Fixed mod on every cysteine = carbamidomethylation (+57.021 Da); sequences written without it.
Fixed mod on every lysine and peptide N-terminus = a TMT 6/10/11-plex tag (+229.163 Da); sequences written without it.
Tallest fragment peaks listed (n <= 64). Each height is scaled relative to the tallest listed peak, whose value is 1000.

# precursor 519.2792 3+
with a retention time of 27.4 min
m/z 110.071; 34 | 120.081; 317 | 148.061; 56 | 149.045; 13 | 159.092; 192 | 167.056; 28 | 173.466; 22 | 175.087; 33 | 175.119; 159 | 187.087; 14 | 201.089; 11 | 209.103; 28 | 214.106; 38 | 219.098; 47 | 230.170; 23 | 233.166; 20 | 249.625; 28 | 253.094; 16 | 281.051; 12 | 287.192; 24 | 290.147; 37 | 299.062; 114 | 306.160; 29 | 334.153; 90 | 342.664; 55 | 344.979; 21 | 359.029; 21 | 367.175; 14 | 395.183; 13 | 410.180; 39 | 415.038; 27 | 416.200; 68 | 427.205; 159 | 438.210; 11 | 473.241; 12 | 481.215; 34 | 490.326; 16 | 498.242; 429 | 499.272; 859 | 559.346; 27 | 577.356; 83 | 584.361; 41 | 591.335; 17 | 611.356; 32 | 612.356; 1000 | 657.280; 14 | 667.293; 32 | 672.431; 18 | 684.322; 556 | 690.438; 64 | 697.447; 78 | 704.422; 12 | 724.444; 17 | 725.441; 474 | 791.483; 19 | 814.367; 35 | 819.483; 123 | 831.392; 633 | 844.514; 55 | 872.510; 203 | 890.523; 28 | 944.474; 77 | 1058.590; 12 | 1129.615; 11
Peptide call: GPDIIFWAHDR
Chance of being right: 0.99
Competing matches: n/a
PTMs: only the fixed ones
Formula: C70[13C]4H107N18[15N]O18
Precursor error: +0.8 ppm
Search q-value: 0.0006
Protein match: Maltose/maltodextrin-binding periplasmic protein (malE, P0AEX9)
Taxon: Escherichia coli
Peptide ends: one end was not made by the enzyme
Residues whose order the peaks leave open: P2-D3
Assignments: 110.071 -> imm. H, 120.081 -> imm. F, 159.092 -> imm. W, 175.119 -> y1, 209.103 -> internal AH, 214.106 -> y3++, 230.170 -> cleaved tag, 249.625 -> y4++, 253.094 -> internal HD, 287.192 -> b1, 290.147 -> y2, 334.153 -> y5-NH3++, 342.664 -> y5++, 395.183 -> internal WAH, 410.180 -> y3-NH3, 416.200 -> y6++, 427.205 -> y3, 481.215 -> y4-NH3, 498.242 -> y4, 499.272 -> b3, 584.361 -> a4, 612.356 -> b4, 667.293 -> y5-NH3, 684.322 -> y5, 697.447 -> a5, 725.441 -> b5, 814.367 -> y6-NH3, 831.392 -> y6, 844.514 -> a6, 872.510 -> b6, 944.474 -> y7, 1058.590 -> b7

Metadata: The specimen is from Chlamydomonas reinhardtii. Sample details: material: extracellular vesicles from culture medium. The proteins had been digested by trypsin. Acquired on Orbitrap Fusion with HCD.